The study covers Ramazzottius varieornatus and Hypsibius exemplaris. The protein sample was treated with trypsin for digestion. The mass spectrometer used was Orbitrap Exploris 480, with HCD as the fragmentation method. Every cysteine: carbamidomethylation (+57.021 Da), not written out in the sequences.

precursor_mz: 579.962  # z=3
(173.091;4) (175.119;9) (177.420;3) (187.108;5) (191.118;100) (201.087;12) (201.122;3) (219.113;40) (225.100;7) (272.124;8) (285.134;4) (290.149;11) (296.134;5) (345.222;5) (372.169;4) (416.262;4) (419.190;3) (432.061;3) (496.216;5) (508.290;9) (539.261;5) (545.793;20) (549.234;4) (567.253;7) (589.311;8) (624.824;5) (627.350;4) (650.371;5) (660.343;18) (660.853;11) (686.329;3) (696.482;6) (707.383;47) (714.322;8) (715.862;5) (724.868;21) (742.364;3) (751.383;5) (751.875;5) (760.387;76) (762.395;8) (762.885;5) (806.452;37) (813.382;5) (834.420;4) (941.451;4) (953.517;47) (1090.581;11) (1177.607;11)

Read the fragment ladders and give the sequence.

At charge 3+, a precursor m/z of 579.962 gives a neutral mass of 1736.864 Da.

y series, read from the C-terminus, beginning at water plus a proton (19.018):
y1 175.119: +156.101 = R
y3 345.222: +170.103 = a gap that may be A + V, or G + L/I (this step gives no order)
y4 508.290: +163.068 = Y
y6 650.371: +142.081 = a mass that would fit A + A
y7 707.383: +57.012 = G
y8 806.452: +99.069 = V
y9 953.517: +147.065 = F
y10 1090.581: +137.064 = H
y11 1177.607: +87.026 = S
The whole peptide (MH+) lies 560.26 above the last y ion, matching a stretch of undetermined residues

b ions: N-terminus first, starting mass one proton (1.007):
b2 219.113: +218.106 = a gap that may be A + F (this step gives no order)
b3 290.149: +71.036 = A
b4 419.190: +129.041 = E

From b 419.190, y 1177.607 and the neutral mass: 142.08 = a mass that would fit A + A

Partial sequence: [218.106]AE[142.08]SHFVG[142.081]Y[170.103]R.

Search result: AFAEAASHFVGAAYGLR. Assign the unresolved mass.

AF accounts for the 218.106 gap (calc. 218.106).
AA accounts for the 142.08 gap (calc. 142.074).
AA accounts for the 142.081 gap (calc. 142.074).
GL accounts for the 170.103 gap (calc. 170.106).
Its calculated mass is 1736.863 Da, and the precursor gives 1736.864.

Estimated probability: 99%
Identified fragments:
- internal AE-28, 173.091
- y1, 175.119
- a2, 191.118
- internal AE, 201.087
- b2, 219.113
- internal SH, 225.100
- internal AEA, 272.124
- internal HF, 285.134
- b3, 290.149
- internal ASH, 296.134
- y3, 345.222
- internal SHF, 372.169
- b4, 419.190
- y4, 508.290
- y10^2, 545.793
- y11^2, 589.311
- y12^2, 624.824
- y6, 650.371
- y13^2, 660.343
- y7, 707.383
- y14-18^2, 715.862
- y14^2, 724.868
- y15-18^2, 751.383
- y15-17^2, 751.875
- y15^2, 760.387
- y8, 806.452
- y9, 953.517
- y10, 1090.581
- y11, 1177.607